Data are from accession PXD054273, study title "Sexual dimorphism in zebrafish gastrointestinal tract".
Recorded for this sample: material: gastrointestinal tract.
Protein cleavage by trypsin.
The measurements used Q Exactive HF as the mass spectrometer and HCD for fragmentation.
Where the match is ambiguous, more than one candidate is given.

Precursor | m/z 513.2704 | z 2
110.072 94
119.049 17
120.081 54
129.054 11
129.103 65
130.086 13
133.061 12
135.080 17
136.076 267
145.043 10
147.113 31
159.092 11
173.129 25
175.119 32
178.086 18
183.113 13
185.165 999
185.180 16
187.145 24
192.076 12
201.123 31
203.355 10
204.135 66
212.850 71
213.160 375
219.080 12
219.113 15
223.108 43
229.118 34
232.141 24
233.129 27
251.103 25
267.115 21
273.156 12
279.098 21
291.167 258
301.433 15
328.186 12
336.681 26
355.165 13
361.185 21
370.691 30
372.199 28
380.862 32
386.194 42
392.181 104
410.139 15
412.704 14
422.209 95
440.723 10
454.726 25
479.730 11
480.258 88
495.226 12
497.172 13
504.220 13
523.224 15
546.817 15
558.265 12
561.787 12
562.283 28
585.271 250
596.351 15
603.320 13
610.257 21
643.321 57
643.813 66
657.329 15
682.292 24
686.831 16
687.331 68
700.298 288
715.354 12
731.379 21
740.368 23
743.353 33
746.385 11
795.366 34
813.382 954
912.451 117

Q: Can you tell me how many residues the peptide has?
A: Its length is 9 residues.

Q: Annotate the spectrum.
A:
| m/z | ion |
|---|---|
| 147.113 | y(1) +K |
| 204.135 | y(2) +G |
| 291.167 | y(3) +S |
| 422.209 | y(4) +M |
| 585.271 | y(5) +Y |
| 700.298 | y(6) +D |
| 813.382 | y(7) +L |
| 912.451 | y(8) +V |
| 213.160 | b(2) +LV |
| 129.103 | y(1)-H2O |
| 130.086 | y(1)-NH3 |
| 273.156 | y(3)-H2O |
| 682.292 | y(6)-H2O |
| 795.366 | y(7)-H2O |
| 185.165 | a(2) |
| 201.123 | LD-CO internal |
| 219.080 | MS internal |
| 229.118 | LD internal |
| 251.103 | DY-CO internal |
| 279.098 | DY internal |
| 328.186 | VLD internal |
| 392.181 | LDY internal |
| 410.139 | DYM internal |
| 497.172 | DYMS internal |
| 523.224 | LDYM internal |
| 136.076 | imm. Y |

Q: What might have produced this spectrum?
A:
- LVLDYMSGK (confidence 99%)

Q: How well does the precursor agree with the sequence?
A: The calculated value is m/z 513.2704, and the resulting error is -0.1 ppm.

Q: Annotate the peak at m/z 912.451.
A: The signal at m/z 912.451 corresponds to y(8), namely the last 8 residues (VLDYMSGK), charge 1+.